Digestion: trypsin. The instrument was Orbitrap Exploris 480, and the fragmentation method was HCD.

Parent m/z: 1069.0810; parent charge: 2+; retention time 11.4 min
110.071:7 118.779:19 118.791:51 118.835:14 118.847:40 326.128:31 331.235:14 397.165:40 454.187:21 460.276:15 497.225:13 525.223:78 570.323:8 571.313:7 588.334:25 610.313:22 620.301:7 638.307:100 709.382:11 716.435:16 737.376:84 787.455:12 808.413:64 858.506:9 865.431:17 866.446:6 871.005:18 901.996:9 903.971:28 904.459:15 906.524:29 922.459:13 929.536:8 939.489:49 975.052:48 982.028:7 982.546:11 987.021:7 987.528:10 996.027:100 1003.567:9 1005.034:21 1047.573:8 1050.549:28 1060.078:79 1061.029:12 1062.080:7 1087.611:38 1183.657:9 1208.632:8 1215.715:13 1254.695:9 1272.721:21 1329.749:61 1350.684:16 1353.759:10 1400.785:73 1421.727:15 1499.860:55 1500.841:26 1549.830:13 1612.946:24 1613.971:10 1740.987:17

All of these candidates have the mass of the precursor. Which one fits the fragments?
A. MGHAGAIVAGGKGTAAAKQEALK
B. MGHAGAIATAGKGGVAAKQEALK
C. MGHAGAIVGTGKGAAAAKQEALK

Choice A (MGHAGAIVAGGKGTAAAKQEALK).

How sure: 0.99
Fragment annotation:
110.071: immonium H
326.128: b_3+
331.235: y_3+
397.165: b_4+
454.187: b_5+
460.276: y_4+
497.225: a_6+
525.223: b_6+
570.323: y_5-H2O+
571.313: y_5-NH3+
588.334: y_5+
610.313: a_7+
620.301: b_7-H2O+
638.307: b_7+
709.382: a_8+
716.435: y_6+
737.376: b_8+
787.455: y_7+
808.413: b_9+
858.506: y_8+
865.431: b_10+
871.005: y_19++
903.971: b_20++
904.459: b_11-H2O+
906.524: y_20++
922.459: b_11+
929.536: y_9+
939.489: b_21++
975.052: y_21++
987.021: b_22-H2O++
987.528: b_22-NH3++
996.027: b_22++
1003.567: y_22++
1050.549: b_12+
1060.078: precursor-H2O++
1087.611: y_11+
1208.632: b_14+
1215.715: y_12+
1254.695: y_13-H2O+
1272.721: y_13+
1329.749: y_14+
1350.684: b_16+
1400.785: y_15+
1421.727: b_17+
1499.860: y_16+
1549.830: b_18+
1612.946: y_17+
1740.987: y_19+